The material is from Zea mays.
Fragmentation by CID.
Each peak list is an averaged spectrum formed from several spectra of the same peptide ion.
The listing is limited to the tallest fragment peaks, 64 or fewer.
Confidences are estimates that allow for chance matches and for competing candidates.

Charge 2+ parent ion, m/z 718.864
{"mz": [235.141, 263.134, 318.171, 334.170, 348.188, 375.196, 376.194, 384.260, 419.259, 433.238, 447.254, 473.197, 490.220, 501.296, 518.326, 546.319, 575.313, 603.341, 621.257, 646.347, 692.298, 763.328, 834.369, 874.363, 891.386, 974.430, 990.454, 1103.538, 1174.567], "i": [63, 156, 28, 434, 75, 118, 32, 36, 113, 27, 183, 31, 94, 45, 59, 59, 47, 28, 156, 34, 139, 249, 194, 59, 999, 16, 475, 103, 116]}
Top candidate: VYALVGAAAMDGGNK
Estimated probability: 99%
Alternatives: nothing close
Modifications: none; Elemental formula: C62H101N17O20S; Calculated monoisotopic mass: 1435.7129 Da; Bond coverage: 11 of 14
Marked peaks: a(2)+ at 235.141, b(2)+ at 263.134, y(3)+ at 318.171, b(3)+ at 334.170, int(YAL) at 348.188, y(4)+ at 375.196, y(4)+ iso1 at 376.194, a(4)+ at 419.259, b(4)+ at 447.254, y(5)-NH3+ at 473.197, y(5)+ at 490.220, a(5)+ at 518.326, b(5)+ at 546.319, b(6)+ at 603.341, y(6)+ at 621.257, y(7)+ at 692.298, y(8)+ at 763.328, y(9)+ at 834.369, y(10)-NH3+ at 874.363, y(10)+ at 891.386, y(11)+ at 990.454, y(12)+ at 1103.538, y(13)+ at 1174.567